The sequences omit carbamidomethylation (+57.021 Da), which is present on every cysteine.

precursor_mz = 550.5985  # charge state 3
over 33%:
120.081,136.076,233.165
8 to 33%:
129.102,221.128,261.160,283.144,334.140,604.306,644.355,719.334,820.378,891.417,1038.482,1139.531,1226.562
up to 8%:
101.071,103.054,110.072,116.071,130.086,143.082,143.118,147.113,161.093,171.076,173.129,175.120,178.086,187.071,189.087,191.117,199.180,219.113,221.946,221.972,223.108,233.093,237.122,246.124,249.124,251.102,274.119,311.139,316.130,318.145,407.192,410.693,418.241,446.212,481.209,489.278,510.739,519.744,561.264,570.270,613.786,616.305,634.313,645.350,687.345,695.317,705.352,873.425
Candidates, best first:
#1 LFYSTFATDDRKEG, high
Formula: C74H108N18O25
Mass error: +0.2 ppm
Bonds covered: 9 of 13
Taxon: Homo sapiens
Fragment ions:
489.278,y4+
604.306,y5+
719.334,y6+
820.378,y7+
410.693,y7++
891.417,y8+
446.212,y8++
1038.482,y9+
519.744,y9++
1139.531,y10+
570.270,y10++
1226.562,y11+
613.786,y11++
695.317,y12++
261.160,b2+
187.071,y2-H2O+
510.739,y9-H2O++
561.264,y10-H2O++
233.165,a2+
161.093,internal-ST-CO
171.076,internal-ST-H2O
189.087,internal-ST
191.117,internal-FA-CO
219.113,internal-FA
221.128,internal-TF-CO
223.108,internal-YS-CO
233.093,internal-YS-H2O
249.124,internal-TF
251.102,internal-YS
283.144,internal-FY-CO
311.139,internal-FY
407.192,internal-STFA
120.081,imm F
136.076,imm Y

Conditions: This sample is of Homo sapiens origin. Sample details: material: liver tissue; method: LC-MS/MS, Q Exactive HF. Fragmentation by HCD.